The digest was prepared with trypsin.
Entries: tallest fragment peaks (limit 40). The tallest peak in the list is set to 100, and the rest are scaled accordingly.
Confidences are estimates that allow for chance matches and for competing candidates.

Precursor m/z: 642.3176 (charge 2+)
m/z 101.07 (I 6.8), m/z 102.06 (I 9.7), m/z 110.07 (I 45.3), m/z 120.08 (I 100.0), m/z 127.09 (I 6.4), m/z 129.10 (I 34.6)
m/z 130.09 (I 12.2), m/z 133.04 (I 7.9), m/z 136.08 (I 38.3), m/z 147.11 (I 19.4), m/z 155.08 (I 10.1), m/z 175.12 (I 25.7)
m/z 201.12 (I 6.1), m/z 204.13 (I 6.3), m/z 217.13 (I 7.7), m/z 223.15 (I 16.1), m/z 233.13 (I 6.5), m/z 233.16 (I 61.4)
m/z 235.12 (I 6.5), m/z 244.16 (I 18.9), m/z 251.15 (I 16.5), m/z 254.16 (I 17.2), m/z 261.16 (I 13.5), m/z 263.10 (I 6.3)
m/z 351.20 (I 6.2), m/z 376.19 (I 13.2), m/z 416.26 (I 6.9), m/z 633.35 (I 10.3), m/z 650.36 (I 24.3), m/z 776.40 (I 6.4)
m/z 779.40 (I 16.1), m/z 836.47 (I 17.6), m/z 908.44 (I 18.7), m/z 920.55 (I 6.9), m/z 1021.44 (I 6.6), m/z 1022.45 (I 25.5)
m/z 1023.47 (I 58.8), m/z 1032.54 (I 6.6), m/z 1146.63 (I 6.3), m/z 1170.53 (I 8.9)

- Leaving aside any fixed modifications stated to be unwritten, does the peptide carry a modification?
  No, none.

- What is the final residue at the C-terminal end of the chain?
  Arginine, symbol R.

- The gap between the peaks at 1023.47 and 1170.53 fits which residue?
  With a residue mass of 147.07, phenylalanine (F) matches the gap of 147.06.

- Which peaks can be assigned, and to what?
  175.12: y1
416.26: y4
650.36: y6
779.40: y7
908.44: y8
1023.47: y9
1170.53: y10
261.16: b2
376.19: b3
233.16: a2
263.10: int FD
102.06: immonium E
120.08: immonium F

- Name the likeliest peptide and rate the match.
  1. LFDEESFAAVR 99%

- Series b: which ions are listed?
  b2 and b3.

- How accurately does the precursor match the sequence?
  m/z calculated: 642.3170. Resulting error: +1.0 ppm.

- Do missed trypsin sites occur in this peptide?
  Count: 0.